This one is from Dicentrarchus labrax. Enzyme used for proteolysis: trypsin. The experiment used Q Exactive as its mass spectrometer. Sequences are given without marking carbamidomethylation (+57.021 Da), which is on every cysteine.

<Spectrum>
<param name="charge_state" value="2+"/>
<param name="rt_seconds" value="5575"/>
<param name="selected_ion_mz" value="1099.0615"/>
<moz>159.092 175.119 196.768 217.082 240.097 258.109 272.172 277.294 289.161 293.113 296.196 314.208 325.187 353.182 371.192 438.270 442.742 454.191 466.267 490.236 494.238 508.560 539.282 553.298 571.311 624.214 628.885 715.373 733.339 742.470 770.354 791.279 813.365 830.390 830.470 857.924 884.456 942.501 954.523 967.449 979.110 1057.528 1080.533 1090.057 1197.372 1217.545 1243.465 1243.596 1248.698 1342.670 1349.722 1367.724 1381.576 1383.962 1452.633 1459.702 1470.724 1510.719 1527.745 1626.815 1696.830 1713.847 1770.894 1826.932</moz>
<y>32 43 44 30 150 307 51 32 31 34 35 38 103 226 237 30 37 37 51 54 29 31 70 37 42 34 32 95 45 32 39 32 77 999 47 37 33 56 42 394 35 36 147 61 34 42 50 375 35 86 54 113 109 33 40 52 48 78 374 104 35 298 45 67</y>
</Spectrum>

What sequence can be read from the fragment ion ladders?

Precursor m/z = 1099.0615, charge = 2+, neutral mass = 2196.108 Da.

y series (read from the C-terminus; start 19.018, water plus a proton):
y1 175.119: +156.101 = R
y2 289.161: +114.042 = N
y4 490.236: +201.075 = possibly N + S
y6 733.339: +243.103 = possibly D + K, or D + Q, or E + N, or G + W
y7 830.390: +97.051 = P
y8 967.449: +137.059 = H
y9 1080.533: +113.084 = L/I
y10 1243.596: +163.063 = Y
y11 1342.670: +99.074 = V
y12 1470.724: +128.054 = Q
y13 1527.745: +57.021 = G
y14 1626.815: +99.070 = V
y15 1713.847: +87.032 = S
y16 1826.932: +113.085 = L/I
Beyond the last y ion, up to the whole peptide (MH+): 370.18 = a gap (residues unknown)

Beginning at a proton (1.007), read the b ions from the N-terminus:
b2 258.109: +257.102 = possibly A + W, or C(+57.02) + P, or E + Q
b3 371.192: +113.083 = L/I
b5 571.311: +200.119 = possibly L/I + S, or T + V
b 954.523: +383.212 = a gap (residues unknown)
b 1367.724: +413.201 = a gap (residues unknown)

Reading, N- to C-terminus: {257.102}LLSVGQVYLHP{243.103}{201.075}NR (unresolved stretches are given as masses). Read L as L or I.

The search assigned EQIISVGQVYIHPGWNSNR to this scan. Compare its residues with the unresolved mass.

EQ accounts for the 257.102 gap (calc. 257.101).
GW accounts for the 243.103 gap (calc. 243.101).
NS accounts for the 201.075 gap (calc. 201.075).
Its calculated mass is 2196.108 Da, and the precursor gives 2196.108.

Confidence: secure, 99%
Peak annotations: 830.390 = y7 | 967.449 = y8 | 1243.596 = y10 | 1527.745 = y13 | 258.109 = b2 | 1713.847 = y15 | 371.192 = b3 | 353.182 = b3-H2O | 240.097 = b2-H2O | 1080.533 = y9 | 1367.724 = b12 | 1626.815 = y14 | 1342.670 = y11 | 1510.719 = y13-NH3 | 813.365 = y7-NH3 | 1826.932 = y16 | 1090.057 = precursor-H2O²⁺ | 490.236 = y4 | 1349.722 = b12-H2O | 466.267 = b4-H2O | 1470.724 = y12 | 733.339 = y6 | 175.119 = y1 | 571.311 = b5 | 954.523 = b9 | 314.208 = IIS internal | 553.298 = b5-H2O | 1696.830 = y15-NH3 | 296.196 = IIS-H2O internal | 159.092 = immonium W | 289.161 = y2